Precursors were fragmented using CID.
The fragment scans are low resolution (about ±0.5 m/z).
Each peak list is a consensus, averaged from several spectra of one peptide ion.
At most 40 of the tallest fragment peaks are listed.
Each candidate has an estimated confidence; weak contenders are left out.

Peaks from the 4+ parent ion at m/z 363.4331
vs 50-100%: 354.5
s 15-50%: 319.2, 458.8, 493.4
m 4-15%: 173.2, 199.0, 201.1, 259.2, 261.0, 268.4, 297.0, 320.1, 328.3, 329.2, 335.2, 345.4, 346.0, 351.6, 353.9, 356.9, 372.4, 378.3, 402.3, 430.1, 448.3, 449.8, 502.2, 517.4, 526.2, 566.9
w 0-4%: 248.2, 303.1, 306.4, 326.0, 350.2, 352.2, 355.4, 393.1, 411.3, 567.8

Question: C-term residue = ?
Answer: It is lysine (K).

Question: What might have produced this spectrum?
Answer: VC[+57.0215]HAHPTLSEATK (confidence 99%)

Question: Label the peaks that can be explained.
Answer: y2 = 248.2 | y3 = 319.2 | b6++ = 351.6 | y4 = 448.3 | b8-H2O++ = 449.8 | b8++ = 458.8 | b9-H2O++ = 493.4 | b9++ = 502.2 | b10++ = 566.9

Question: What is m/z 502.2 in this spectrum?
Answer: The annotation at m/z 502.2 is b9++, which stands for the first 9 residues (VCHAHPTLS), charge 2+.

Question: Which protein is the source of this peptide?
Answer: Dihydrolipoyl dehydrogenase, mitochondrial (dld1, O00087), residues 485 to 497.